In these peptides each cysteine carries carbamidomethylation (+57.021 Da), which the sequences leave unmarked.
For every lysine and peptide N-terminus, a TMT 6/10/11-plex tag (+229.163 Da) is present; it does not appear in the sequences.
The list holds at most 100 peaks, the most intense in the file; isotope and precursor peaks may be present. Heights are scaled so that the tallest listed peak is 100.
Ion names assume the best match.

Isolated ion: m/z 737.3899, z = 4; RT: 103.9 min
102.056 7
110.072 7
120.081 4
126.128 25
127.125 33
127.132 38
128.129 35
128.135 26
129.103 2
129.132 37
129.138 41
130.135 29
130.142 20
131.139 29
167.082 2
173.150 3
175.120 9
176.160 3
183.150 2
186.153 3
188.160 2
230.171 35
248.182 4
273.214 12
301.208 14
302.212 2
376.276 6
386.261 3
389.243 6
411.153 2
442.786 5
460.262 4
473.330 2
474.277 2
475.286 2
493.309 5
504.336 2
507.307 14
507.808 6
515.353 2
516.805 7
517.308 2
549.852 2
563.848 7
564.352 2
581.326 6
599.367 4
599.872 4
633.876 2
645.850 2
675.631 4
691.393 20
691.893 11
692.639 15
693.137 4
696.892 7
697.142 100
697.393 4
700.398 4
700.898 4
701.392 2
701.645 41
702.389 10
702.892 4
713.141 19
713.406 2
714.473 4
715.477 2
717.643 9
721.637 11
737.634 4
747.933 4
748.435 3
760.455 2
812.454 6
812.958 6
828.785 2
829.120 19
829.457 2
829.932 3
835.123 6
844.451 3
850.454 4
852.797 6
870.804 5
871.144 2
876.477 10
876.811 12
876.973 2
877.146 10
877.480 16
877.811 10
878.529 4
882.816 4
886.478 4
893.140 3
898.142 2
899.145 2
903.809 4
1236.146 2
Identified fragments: 175.120 [y1 +R], 389.243 [y5^2], 878.529 [y6 +T], 475.286 [y7^2 +A], 301.208 [b1 +A], 442.786 [b4^2 +PKE], 507.307 [b5^2 +E], 563.848 [b6^2 +L], 599.367 [b7^2 +A], 515.353 [y2-NH3], 760.455 [y5-NH3], 633.876 [b8-H3PO4^2], 691.393 [b9-H3PO4^2], 747.933 [b10-H3PO4^2], 812.454 [b11-H3PO4^2], 273.214 [a1], 713.406 [internal PKEE], 102.056 [Imm-E], 230.171 [cleaved tag], 126.128 [tag reporter], 127.125 [tag reporter], 127.132 [tag reporter], 128.129 [tag reporter], 128.135 [tag reporter], 129.132 [tag reporter], 129.138 [tag reporter], 130.135 [tag reporter], 130.142 [tag reporter], 131.139 [tag reporter], 302.212 [b1+i], 507.808 [b5^2+i], 564.352 [b6^2+i], 599.872 [b7^2+i], 691.893 [b9-H3PO4^2+i], 748.435 [b10-H3PO4^2+i], 812.958 [b11-H3PO4^2+i]
Peptide call: APKEELAS[Phospho]DLEEM[Oxidation]ATSSAKR
Conf.: firm, 99%
Mods: phosphorylation on S8 and oxidation on M13
Elemental formula: C113[13C]12H212N28[15N]3O45PS
Calculated mass: 2945.5026 Da
Error: +9.5 ppm
Explained intensity: 52%
Backbone bonds with an ion: 9 of 19
From protein: Nucleolar protein 56 (Nop56, Q9D6Z1)
Protein positions: 506-525
Order not fixed by the main ion series: P2-E4, S8-M13, S16-K19

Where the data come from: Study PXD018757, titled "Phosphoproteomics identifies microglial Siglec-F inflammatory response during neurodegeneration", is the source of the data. The sample comes from Mus musculus. Experimental condition: method: TMT labelled, phosphopeptide enrichment, LC-MS/MS. Digested with trypsin. Which fragmentation method? HCD.